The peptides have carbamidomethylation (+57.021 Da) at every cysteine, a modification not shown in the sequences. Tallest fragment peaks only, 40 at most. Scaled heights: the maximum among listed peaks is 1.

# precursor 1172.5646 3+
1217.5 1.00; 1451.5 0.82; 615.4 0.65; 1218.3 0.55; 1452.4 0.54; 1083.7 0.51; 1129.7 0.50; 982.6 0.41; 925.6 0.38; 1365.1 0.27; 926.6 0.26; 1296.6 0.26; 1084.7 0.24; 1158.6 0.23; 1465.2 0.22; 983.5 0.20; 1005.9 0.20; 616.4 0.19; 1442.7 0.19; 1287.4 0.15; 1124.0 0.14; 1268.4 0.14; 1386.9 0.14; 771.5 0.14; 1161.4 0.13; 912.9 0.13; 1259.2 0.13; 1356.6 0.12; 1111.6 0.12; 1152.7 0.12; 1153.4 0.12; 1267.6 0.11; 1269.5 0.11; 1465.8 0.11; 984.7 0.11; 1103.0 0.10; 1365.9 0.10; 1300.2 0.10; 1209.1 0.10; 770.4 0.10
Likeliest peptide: not identified

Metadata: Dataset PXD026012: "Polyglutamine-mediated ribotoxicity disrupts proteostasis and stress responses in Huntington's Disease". Species listed for the study: Homo sapiens and Mus musculus. Polysome or detergent-resistant aggregate proteins precipitated with methanol-chloroform, reduced, alkylated and trypsin digested in urea. Peptides were separated by nanoLC on a C18 EASY-Spray column and analysed by data-dependent MS/MS on a Q Exactive Plus or Orbitrap Elite. The sample: method: CID, ion trap MS/MS peak list (MaxQuant). Proteolysis was carried out with trypsin. Expect fragment mass errors of up to 0.5 m/z.